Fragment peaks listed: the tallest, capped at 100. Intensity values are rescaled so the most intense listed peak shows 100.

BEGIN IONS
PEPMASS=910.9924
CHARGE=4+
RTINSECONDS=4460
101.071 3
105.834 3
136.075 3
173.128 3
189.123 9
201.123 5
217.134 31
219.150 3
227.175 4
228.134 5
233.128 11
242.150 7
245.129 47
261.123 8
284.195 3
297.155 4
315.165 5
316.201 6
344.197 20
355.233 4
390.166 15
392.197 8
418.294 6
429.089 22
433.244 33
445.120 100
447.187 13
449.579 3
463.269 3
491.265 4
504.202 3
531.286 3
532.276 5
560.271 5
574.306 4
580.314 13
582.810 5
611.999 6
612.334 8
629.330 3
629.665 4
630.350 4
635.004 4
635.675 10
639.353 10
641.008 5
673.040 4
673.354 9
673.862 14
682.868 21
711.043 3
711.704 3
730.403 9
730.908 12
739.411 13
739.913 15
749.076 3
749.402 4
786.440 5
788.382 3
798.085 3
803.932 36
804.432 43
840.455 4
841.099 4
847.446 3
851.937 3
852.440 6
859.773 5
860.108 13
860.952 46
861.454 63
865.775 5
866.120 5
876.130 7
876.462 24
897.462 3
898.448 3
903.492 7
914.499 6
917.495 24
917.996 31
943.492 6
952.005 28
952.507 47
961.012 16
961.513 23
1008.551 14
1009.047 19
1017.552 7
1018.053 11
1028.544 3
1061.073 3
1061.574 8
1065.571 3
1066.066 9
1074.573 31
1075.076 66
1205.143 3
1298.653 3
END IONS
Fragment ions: b(17)++ 13C = 1075.076, b(13)++ 13C = 861.454, b(15)-NH3++ = 952.507, b(13)++ = 860.952, y(7)-NH3 = 804.432, b(12)++ = 803.932, y(4) = 433.244, b(17)++ = 1074.573, b(14)++ 13C = 917.996, b(15)-H2O++ = 952.005, b(14)++ = 917.495, b(15)++ 13C = 961.513, b(10)++ = 682.868, int PFV = 344.197, b(16)-NH3++ = 1009.047, b(15)++ = 961.012, int PYE = 390.166, b(11)++ 13C = 739.913, b(16)-H2O++ = 1008.551, b(10)-H2O++ = 673.862, b(11)++ = 739.411, int PYEG = 447.187, y(5) = 580.314, b(11)-H2O++ 13C = 730.908, b(16)++ 13C = 1018.053, b(9)++ = 639.353, int PYEGLL = 673.354, b(17)-NH3++ = 1066.066, y(2) = 189.123, b(11)-H2O++ = 730.403, int FPF = 392.197, b(16)++ = 1017.552, b(1) = 418.294, b(13)-NH3++ = 852.440, int PYEGL = 560.271, b(8)++ = 582.810, int NLS = 315.165, int FPFV = 491.265, int NLS-H2O = 297.155, int LLQ = 355.233, b(9)-H2O++ = 630.350, int NPYE = 504.202, Imm-Y = 136.075, Imm-Q = 101.071, int GLL = 284.195, b(17)-H2O++ = 1065.571
Match: (itraq8)-LSREEGTSLSLENLSLNPYEGLLLQFPFVA
ID confidence: fairly confident
Calculated monoisotopic mass: 3639.9343 Da; Error: +1.7 ppm; Backbone bonds with an ion: 14 of 29; Source protein: Amino acid transporter heavy chain SLC3A2 (Slc3a2, Q794F9); Position in protein: 498-527; Order not shown by the fragments: S2-S8, P18-Q25, P27-F28, V29-A30

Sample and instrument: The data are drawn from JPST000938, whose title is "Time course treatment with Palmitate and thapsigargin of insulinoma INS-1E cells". Sample origin: Rattus rattus. Sample conditions: material: INS-1E insulinoma cells; strain: INS-1E. Cleavage enzyme: trypsin. Fragmentation by HCD; spectra measured on LTQ Orbitrap Velos.